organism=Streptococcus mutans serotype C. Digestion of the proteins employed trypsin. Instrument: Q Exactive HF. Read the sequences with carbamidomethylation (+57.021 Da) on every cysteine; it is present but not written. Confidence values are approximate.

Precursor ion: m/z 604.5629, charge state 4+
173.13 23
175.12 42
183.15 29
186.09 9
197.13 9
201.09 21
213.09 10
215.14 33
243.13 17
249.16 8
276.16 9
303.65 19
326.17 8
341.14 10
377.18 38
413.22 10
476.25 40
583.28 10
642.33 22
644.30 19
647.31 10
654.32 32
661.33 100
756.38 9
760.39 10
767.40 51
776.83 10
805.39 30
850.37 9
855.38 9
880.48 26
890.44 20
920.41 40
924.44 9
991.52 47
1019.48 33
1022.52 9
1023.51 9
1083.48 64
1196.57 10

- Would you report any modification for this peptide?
  The answer is no.

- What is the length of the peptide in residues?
  The peptide is 20 residues long.

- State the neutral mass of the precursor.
  Computed: 2414.222 Da. Method: (m/z − 1.00728) × 4.

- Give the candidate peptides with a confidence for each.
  {"ELIADRPVDIPIYDYTQHTR": 0.99}

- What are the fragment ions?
  175.12 [y1], 215.14 [a2], 243.13 [b2], 276.16 [y2], 326.17 [internal DIP], 413.22 [y3], 642.33 [y5], 647.31 [y10 2+], 805.39 [y6], 920.41 [y7], 991.52 [b9-H2O], 1083.48 [y8], 1196.57 [y9]
Probably mixed in: AGETVWFGSDVGQVSDR, 3+, precursor 603.95. Ions: 377.18 [y3], 476.25 [y4], 644.30 [b6], 760.39 [y7]